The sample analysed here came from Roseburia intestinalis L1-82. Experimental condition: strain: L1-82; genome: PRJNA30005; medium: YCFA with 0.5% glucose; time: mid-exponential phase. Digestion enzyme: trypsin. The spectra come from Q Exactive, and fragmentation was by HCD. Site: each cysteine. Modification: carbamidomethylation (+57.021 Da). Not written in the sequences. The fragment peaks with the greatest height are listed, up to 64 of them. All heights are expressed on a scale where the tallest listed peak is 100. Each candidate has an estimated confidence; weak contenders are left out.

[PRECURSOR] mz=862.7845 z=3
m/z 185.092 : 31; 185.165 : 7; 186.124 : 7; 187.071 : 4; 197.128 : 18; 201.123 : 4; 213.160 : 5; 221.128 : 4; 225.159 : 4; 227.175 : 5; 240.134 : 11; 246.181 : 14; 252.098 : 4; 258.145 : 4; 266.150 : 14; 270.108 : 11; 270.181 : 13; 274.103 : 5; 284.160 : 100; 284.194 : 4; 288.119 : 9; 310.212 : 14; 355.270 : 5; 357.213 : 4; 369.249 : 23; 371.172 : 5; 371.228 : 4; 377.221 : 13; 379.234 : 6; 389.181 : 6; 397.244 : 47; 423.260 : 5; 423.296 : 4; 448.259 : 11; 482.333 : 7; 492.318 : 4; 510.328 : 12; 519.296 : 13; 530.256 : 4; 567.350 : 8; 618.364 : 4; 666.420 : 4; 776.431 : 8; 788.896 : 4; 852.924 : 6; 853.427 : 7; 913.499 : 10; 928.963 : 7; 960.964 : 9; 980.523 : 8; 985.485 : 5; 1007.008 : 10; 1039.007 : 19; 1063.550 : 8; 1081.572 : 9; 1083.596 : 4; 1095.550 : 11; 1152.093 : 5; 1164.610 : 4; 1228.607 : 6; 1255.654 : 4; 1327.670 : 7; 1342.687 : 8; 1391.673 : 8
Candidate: SPVILGVSEGAGKYM[Oxidation]TGFGTVAAMVK (confidence 0.99)
Modifications: oxidation on M15; Calculated monoisotopic mass: 2585.3233 Da; Precursor error: +3.2 ppm; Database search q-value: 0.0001; From protein: Fructose-1,6-bisphosphate aldolase, class II (fba, C7G5D8); Protein positions: 42-67; Organism: Roseburia intestinalis; Neutral mass: 2585.332 Da; Residues the ladder does not order: S1-P2, S8-E9, G10-A11, G12-K13, G17-F18, G19-T20, V25-K26
Annotated peaks:
- y2, 246.181
- y3, 377.221
- y4, 448.259
- y5, 519.296
- y6, 618.364
- y8, 776.431
- y10, 980.523
- y11, 1081.572
- y12, 1228.607
- y13, 1391.673
- y15 2+, 788.896
- y17 2+, 852.924
- y19 2+, 960.964
- y21 2+, 1039.007
- y22 2+, 1095.550
- y23 2+, 1152.093
- b2, 185.092
- b3, 284.160
- b4, 397.244
- b5, 510.328
- b6, 567.350
- b7, 666.420
- y12-CH4SO, 1164.610
- y13-CH4SO, 1327.670
- y19-CH4SO 2+, 928.963
- y21-CH4SO 2+, 1007.008
- y22-CH4SO 2+, 1063.550
- b3-H2O, 266.150
- b4-H2O, 379.234
- b5-H2O, 492.318
- a4, 369.249
- a5, 482.333
- int VI-CO, 185.165
- int GK, 186.124
- int EG, 187.071
- int PV, 197.128
- int TV, 201.123
- int VI, 213.160
- int IL, 227.175
- int GTV-H2O, 240.134
- int GTV, 258.145
- int LGV, 270.181
- int SEG, 274.103
- int ILG, 284.194
- int PVI, 310.212
- int LGVS, 357.213
- int PVIL, 423.296
- y17 2+ M+1, 853.427